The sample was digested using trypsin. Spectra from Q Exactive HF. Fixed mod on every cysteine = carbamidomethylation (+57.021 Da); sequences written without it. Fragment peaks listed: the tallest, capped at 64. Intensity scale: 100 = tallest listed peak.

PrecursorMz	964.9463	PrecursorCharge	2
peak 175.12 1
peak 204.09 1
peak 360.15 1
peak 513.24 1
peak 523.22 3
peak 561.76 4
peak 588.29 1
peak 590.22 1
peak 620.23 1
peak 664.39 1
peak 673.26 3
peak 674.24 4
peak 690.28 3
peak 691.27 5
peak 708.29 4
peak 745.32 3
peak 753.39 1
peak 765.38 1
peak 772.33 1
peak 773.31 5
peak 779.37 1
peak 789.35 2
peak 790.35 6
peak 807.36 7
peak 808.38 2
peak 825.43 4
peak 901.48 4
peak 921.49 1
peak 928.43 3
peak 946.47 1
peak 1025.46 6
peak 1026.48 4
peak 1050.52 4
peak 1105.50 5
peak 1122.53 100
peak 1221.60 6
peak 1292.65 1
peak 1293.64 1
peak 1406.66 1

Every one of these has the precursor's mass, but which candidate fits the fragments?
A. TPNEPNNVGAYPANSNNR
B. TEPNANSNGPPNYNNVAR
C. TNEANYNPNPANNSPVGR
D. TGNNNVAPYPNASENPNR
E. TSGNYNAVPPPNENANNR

Pick E, TSGNYNAVPPPNENANNR.

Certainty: very high, 99%
What each peak is: 175.12 is y1, 360.15 is b4, 513.24 is y9^2+, 523.22 is b5, 561.76 is y10^2+, 588.29 is y5, 620.23 is b6-17, 690.28 is b7-18, 691.27 is b7-17, 708.29 is b7, 779.37 is a8, 789.35 is b8-18, 790.35 is b8-17, 807.36 is b8, 928.43 is y8, 1025.46 is y9, 1105.50 is y10-17, 1122.53 is y10, 1221.60 is y11, 1292.65 is y12, 1406.66 is y13